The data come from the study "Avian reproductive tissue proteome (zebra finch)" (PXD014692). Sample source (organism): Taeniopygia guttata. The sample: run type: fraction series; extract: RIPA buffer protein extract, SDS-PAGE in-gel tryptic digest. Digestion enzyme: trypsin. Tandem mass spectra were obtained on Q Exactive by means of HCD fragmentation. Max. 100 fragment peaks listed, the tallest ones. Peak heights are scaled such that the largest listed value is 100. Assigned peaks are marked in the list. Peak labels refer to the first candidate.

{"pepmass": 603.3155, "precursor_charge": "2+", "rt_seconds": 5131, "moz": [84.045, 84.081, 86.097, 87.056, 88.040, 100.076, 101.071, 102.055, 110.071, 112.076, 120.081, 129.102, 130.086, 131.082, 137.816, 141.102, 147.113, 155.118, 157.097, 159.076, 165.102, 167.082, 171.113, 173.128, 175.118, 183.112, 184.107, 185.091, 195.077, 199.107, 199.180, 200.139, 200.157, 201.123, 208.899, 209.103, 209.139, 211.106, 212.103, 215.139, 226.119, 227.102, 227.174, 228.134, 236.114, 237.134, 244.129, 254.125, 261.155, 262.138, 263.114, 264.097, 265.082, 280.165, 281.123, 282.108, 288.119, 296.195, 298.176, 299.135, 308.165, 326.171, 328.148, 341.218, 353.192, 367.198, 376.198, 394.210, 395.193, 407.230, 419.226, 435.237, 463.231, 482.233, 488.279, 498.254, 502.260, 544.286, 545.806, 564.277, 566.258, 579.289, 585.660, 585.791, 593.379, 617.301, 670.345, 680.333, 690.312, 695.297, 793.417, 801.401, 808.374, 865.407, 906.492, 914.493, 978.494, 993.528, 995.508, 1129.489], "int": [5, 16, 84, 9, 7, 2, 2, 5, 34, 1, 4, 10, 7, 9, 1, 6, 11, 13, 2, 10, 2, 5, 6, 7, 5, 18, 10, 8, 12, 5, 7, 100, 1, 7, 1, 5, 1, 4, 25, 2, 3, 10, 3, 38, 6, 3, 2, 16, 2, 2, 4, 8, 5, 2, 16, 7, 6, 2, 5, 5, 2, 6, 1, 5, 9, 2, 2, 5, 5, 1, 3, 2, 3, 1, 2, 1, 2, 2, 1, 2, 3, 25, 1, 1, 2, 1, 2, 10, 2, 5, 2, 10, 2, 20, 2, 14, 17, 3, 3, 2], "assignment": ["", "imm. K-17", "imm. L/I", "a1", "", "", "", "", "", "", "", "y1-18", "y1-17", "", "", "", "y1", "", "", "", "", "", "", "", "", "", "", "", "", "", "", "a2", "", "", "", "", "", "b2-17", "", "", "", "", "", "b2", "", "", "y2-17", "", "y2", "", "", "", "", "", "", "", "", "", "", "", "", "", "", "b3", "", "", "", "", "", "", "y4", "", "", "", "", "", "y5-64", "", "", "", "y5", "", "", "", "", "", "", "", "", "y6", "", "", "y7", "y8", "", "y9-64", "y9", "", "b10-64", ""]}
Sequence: NIIGLQ(+0.98)M(+15.99)GTNK
P(correct): 99%
Close rivals: none in contention
Modifications: deamidation on Q6 and oxidation on M7
Precursor error: +3.5 ppm
Explained intensity: 45%
Backbone bonds with an ion: 8 of 10
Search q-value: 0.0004
Protein match: Calponin (CNN1, A0A674GBG6)
Protein positions: 162-172
Species: Taeniopygia guttata
Measured neutral mass: 1204.616 Da
Order not shown by the fragments: N1-I2, G8-T9